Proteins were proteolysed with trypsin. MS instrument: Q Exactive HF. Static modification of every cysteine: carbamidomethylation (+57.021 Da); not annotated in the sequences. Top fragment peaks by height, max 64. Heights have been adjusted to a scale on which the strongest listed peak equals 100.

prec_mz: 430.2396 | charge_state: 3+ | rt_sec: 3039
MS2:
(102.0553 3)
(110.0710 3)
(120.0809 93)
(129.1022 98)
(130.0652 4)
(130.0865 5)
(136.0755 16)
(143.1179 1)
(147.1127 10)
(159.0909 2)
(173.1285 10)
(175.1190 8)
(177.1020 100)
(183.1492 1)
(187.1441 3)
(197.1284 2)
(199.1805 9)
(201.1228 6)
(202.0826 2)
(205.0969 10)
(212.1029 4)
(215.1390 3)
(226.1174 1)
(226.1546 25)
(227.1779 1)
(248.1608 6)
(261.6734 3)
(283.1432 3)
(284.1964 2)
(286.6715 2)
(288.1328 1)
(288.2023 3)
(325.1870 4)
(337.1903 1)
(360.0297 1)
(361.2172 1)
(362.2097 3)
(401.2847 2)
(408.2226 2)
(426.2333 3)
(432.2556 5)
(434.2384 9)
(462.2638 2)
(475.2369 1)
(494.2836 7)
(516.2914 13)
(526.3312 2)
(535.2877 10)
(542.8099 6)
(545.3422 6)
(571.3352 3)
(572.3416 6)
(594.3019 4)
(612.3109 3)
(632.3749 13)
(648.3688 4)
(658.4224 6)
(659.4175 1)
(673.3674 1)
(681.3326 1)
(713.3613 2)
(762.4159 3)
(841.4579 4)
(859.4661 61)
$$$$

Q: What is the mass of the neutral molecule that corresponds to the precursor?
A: 1287.697 Da. Working: subtract the proton mass 1.00728 from the m/z, then multiply by 3.

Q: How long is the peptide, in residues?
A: 11 residues.

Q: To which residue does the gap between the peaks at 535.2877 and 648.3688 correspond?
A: With a residue mass of 113.0841, leucine or isoleucine (L/I) matches the gap of 113.0811.

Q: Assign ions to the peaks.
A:
| m/z | ion |
|---|---|
| 147.1127 | y1 |
| 248.1608 | y2 |
| 434.2384 | y3 |
| 535.2877 | y4 |
| 648.3688 | y5 |
| 762.4159 | y6 |
| 859.4661 | y7 |
| 494.2836 | y8++ |
| 542.8099 | y9++ |
| 362.2097 | y9+++ |
| 205.0969 | b2 |
| 129.1022 | y1-H2O |
| 130.0865 | y1-NH3 |
| 841.4579 | y7-H2O |
| 177.1020 | a2 |
| 187.1441 | internal IT-CO |
| 197.1284 | internal IT-H2O |
| 212.1029 | internal PN |
| 215.1390 | internal IT |
| 226.1546 | internal PK |
| 288.1328 | internal TW |
| 325.1870 | internal PNI |
| 426.2333 | internal PNIT |
| 612.3109 | internal PNITW |
| 713.3613 | internal PNITWT |
| 120.0809 | Imm-F |
| 159.0909 | Imm-W |

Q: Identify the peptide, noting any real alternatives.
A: GFPKPNITWTK
How sure: almost certain, 99%